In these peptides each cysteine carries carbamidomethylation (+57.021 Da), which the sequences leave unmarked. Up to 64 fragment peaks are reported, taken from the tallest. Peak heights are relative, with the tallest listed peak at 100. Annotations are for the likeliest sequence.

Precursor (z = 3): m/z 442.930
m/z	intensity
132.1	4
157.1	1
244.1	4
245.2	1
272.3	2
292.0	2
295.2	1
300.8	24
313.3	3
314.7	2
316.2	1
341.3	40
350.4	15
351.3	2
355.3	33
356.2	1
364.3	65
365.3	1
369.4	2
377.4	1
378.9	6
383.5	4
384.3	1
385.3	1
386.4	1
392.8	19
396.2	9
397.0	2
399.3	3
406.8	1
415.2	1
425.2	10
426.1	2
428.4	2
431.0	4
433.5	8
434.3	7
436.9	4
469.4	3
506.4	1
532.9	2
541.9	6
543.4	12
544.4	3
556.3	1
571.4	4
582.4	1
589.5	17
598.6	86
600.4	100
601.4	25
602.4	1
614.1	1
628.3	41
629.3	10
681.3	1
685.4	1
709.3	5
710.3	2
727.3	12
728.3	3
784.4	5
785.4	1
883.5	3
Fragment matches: 132.1 [y1+ +L]; 543.4 [y5+]; 600.4 [y6+ +G]; 300.8 [y6++]; 350.4 [y7++ +V]; 378.9 [y8++ +G]; 571.4 [b5+]; 628.3 [b6+ +G]; 314.7 [b6++]; 727.3 [b7+ +V]; 364.3 [b7++]; 784.4 [b8+ +G]; 392.8 [b8++]; 883.5 [b9+ +V]; 598.6 [b12++ +KAL]; 709.3 [b7-H2O+]; 355.3 [b7-H2O++]; 532.9 [b11-H2O++]; 589.5 [b12-H2O++]; 544.4 [y5+ 13C]; 601.4 [y6+ 13C]; 629.3 [b6+ 13C]; 728.3 [b7+ 13C]; 785.4 [b8+ 13C]
Putative peptide: RADLDGVGVKALL, probability 99%
Formula: C58H103N17O18; Theoretical neutral mass: 1325.7667 Da; Explained intensity: 77%; Protein: Pro-epidermal growth factor (EGF, P01133); Species: Homo sapiens; Measured neutral mass: 1325.768 Da

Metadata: Species: Homo sapiens. Recorded for this sample: method: Orbitrap Fusion Lumos, chymotrypsin digest, CID. Proteolysis was carried out with chymotrypsin. Fragmentation: CID. Fragment masses are of low resolution, good to about 0.5 m/z.